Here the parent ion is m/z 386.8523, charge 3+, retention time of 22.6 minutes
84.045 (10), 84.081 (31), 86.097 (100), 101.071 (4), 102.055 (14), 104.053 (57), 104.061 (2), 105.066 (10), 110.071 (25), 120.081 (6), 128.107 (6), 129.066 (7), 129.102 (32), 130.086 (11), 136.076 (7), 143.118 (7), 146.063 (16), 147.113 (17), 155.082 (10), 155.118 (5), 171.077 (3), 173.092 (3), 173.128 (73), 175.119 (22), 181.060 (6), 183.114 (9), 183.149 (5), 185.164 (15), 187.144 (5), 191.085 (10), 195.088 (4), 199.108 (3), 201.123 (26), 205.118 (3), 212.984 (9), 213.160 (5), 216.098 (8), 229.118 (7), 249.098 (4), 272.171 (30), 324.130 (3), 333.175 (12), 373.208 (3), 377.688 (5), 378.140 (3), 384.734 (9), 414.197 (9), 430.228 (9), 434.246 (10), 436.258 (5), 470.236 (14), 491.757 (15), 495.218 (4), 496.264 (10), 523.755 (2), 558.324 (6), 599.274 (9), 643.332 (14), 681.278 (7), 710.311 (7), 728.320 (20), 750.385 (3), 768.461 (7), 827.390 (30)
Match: MSIVEEHGEK
Confidence in the match: 0.99
Mass error: -3.1 ppm
Matched intensity: 49%
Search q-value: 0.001
Measured neutral mass: 1157.535 Da
Order not fixed by the main ion series: M1-I3, G8-E9
Interpreted peaks: 84.045 = Imm-E-H2O | 84.081 = Imm-K-NH3 | 86.097 = Imm-L/I | 102.055 = Imm-E | 104.053 = Imm-M | 110.071 = Imm-H | 129.102 = y1-H2O | 130.086 = y1-NH3 | 147.113 = y1 | 191.085 = a2 | 324.130 = int. EHG | 333.175 = y3 | 414.197 = y7++ | 470.236 = y4 | 495.218 = int. VEEH | 599.274 = y5 | 710.311 = y6-H2O | 728.320 = y6 | 827.390 = y7

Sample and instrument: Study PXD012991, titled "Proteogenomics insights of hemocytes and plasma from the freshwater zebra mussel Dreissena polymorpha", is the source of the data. The sample under study is from Dreissena polymorpha. Enzymatic digestion was performed using trypsin. Acquisition was done on Q Exactive.